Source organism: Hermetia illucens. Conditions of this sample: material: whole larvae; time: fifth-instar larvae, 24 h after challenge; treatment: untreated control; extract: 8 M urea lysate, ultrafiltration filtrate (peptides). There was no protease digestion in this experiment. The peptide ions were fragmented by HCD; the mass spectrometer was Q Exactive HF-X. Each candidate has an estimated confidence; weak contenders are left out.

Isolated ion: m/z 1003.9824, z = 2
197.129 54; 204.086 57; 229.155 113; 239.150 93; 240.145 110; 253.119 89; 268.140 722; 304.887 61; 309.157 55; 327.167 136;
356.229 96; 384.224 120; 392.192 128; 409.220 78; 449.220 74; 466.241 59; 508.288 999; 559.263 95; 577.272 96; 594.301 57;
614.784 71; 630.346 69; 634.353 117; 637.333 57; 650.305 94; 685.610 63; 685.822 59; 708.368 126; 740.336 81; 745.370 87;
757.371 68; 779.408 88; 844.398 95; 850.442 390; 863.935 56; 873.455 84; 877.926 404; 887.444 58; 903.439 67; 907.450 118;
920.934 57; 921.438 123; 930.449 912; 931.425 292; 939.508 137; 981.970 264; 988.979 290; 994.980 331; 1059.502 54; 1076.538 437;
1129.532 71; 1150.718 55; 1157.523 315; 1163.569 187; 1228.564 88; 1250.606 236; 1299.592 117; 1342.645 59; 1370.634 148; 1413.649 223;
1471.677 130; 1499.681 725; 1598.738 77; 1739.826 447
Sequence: [Gln->pyro-Glu]-QRPTQYSSPEAAAEVRSF
Confidence in the match: 99%
Mods: cyclisation to pyroglutamate on the N-terminus
Matched intensity: 73%
Bonds covered: 14 of 17
Protein match: Pupal cuticle protein Edg-78E (HERILL_LOCUS13156, A0A7R8V1D0)
Precursor neutral mass: 2005.950 Da
Stretches of unproven order: Q1-R2, P3-T4, P9-E10
Ions assigned: y2 253.119 | y3 409.220 | y4 508.288 | y5 637.333 | y6 708.368 | y7 779.408 | y8 850.442 | y10 1076.538 | y11 1163.569 | y12 1250.606 | y13 1413.649 | y16 1739.826 | b2 268.140 | b4 466.241 | b5 594.301 | b6 757.371 | b7 844.398 | b8 931.425 | b10 1157.523 | b11 1228.564 | b11^2+ 614.784 | b12 1299.592 | b12^2+ 650.305 | b13 1370.634 | b13^2+ 685.822 | b14 1499.681 | b15 1598.738 | b16^2+ 877.926 | b17^2+ 921.438 | y3-NH3 392.192 | y10-NH3 1059.502 | b4-NH3 449.220 | b5-NH3 577.272 | b6-NH3 740.336 | a2 240.145 | a8 903.439 | a10 1129.532 | a13 1342.645 | a14 1471.677 | p-H2O^2+ 994.980 | PTQ-H2O internal 309.157 | PTQ internal 327.167